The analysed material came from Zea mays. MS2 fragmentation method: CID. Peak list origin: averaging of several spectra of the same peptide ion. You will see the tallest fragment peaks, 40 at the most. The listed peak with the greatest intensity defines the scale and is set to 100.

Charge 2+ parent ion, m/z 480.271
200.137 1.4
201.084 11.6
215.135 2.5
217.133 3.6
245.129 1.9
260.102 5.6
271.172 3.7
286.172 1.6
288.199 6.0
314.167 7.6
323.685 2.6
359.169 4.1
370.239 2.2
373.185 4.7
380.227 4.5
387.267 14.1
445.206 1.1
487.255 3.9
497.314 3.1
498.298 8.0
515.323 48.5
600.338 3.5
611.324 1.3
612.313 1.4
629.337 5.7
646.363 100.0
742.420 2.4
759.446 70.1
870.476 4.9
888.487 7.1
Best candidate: AEIMQVLR (confidence 99%)
Elemental formula: C41H74N12O12S | Matched intensity: 96% | Bonds covered: 6 of 7 | Taxon: Zea mays | Stretches of unproven order: L7-R8
Fragment assignments: {"201.084": "b2", "217.133": "int. IM-28", "245.129": "int. IM", "260.102": "int. MQ", "271.172": "y2-17", "286.172": "a3", "288.199": "y2", "314.167": "b3", "323.685": "y5(2+)", "359.169": "int. MQV", "370.239": "y3-17", "373.185": "int. IMQ", "380.227": "y6(2+)", "387.267": "y3", "445.206": "b4", "497.314": "y4-18", "498.298": "y4-17", "515.323": "y4", "629.337": "y5-17", "646.363": "y5", "742.420": "y6-17", "759.446": "y6", "870.476": "y7-18", "888.487": "y7"}